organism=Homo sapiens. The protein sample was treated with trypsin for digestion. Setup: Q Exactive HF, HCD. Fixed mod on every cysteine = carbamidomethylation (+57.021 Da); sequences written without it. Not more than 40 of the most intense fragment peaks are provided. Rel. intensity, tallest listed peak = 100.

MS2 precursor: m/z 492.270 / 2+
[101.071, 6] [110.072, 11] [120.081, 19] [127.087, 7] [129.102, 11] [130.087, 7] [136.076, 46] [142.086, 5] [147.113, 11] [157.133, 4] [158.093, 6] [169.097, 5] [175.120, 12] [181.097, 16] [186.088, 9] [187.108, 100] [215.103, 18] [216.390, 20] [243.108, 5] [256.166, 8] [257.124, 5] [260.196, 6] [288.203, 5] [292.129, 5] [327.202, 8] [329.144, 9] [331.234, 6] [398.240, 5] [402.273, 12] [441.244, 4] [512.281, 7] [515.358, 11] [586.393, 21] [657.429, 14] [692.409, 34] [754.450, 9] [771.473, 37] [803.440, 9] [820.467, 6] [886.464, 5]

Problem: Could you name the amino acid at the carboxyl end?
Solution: It is arginine (R).

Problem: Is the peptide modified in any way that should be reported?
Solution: None.

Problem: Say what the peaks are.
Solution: {"y1": 175.120, "y2": 288.203, "y6": 692.409, "y7": 820.467, "b2": 292.129, "y1-NH3": 158.093, "y7-NH3": 803.440, "Imm-Q": 101.071, "Imm-F": 120.081, "Imm-Y": 136.076}

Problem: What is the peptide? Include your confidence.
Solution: YQGSFILR
Posterior probability: 99%